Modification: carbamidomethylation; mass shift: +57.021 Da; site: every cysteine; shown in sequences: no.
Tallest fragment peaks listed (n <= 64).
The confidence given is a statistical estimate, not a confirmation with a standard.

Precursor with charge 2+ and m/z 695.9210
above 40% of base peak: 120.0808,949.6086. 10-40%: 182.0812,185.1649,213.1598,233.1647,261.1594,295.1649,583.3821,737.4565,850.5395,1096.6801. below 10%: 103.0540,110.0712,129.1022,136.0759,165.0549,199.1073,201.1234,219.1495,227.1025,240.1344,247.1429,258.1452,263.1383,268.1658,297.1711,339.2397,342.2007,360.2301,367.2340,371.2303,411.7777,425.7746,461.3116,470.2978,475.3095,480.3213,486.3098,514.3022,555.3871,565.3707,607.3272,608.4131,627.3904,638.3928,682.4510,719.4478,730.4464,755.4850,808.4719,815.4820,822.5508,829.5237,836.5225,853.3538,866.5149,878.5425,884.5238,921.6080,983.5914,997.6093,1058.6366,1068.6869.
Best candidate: VLEKLPGLVFLY
Confidence: 99%
Precursor error: +0.2 ppm
Backbone bonds with an ion: 9 of 11
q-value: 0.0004
Source protein: Prolargin (PRELP, P51888)
Position in protein: 145-156
Precursor neutral mass: 1389.827 Da
Cleavage: one end was not made by the enzyme
Order not shown by the fragments: V1-L2, P6-G7
Matched peaks:
120.08	Imm-F
136.08	Imm-Y
182.08	y1
185.16	a2
213.16	b2
219.15	int(VF-CO)
233.16	int(FL-CO)
240.13	int(EK-H2O)
247.14	int(VF)
258.15	int(EK)
261.16	int(FL)
268.17	int(LPG)
295.16	y2
339.24	int(KLP)
342.20	b3
360.23	b7-H2O++
367.23	int(PGLV)
371.23	int(LEK)
425.77	b8++
470.30	b4
475.31	b9++
514.30	int(PGLVF)
555.39	a5
565.37	b5-H2O
583.38	b5
627.39	int(PGLVFL)
719.45	b7-H2O
737.46	b7
822.55	a8
850.54	b8
921.61	a9
949.61	b9
1068.69	a10
1096.68	b10

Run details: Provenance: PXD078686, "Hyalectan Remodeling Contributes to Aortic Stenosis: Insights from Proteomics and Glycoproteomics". organism=Homo sapiens. Protease: trypsin. Run on Q Exactive HF, fragmented with HCD.